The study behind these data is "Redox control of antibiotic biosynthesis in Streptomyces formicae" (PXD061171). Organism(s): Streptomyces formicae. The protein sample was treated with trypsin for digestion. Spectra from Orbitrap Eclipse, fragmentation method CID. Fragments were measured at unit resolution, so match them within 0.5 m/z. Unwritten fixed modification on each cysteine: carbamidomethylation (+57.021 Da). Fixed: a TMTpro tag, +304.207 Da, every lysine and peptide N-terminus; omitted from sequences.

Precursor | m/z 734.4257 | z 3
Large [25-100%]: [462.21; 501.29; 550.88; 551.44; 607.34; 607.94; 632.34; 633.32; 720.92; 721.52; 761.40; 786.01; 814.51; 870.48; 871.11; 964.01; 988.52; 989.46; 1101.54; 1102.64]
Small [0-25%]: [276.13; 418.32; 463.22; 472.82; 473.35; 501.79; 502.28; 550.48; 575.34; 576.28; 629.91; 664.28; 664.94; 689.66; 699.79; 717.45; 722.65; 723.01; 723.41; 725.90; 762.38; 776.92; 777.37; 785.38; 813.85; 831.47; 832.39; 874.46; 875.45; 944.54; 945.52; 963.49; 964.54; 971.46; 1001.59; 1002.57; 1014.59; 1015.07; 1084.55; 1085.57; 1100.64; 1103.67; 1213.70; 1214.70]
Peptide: IGELGGLGVLNLEGLWTR (confident, 99%)
PTMs: only the fixed ones | Chemical formula: C94[13C]7H166N24[15N]2O28 | Share of listed intensity explained: 59% | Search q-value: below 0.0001 | Order not shown by the fragments: G2-L4, T17-R18
Identified fragments:
y(2)+ 276.13
b(1)+ 418.32
y(3)+ 462.21
y(3)+ isotope 463.22
b(7)++ 472.82
b(8)++ 501.29
b(9)++ 550.88
y(9)++ 551.44
y(4)+ 575.34
b(10)++ 607.34
y(5)+ 632.34
y(5)+ isotope 633.32
b(11)++ 664.28
b(4)+ 717.45
b(12)++ 720.92
y(6)+ 761.40
y(6)+ isotope 762.38
b(13)++ 785.38
b(14)++ 813.85
b(6)+ 831.47
b(6)+ isotope 832.39
b(15)++ 870.48
y(7)+ 874.46
b(7)+ 944.54
b(7)+ isotope 945.52
b(16)++ 964.01
y(8)-NH3+ 971.46
y(8)+ 988.52
b(8)+ 1001.59
b(8)+ isotope 1002.57
y(9)-NH3+ 1084.55
b(9)+ 1100.64
y(9)+ 1101.54
y(9)+ isotope 1102.64
b(10)+ 1213.70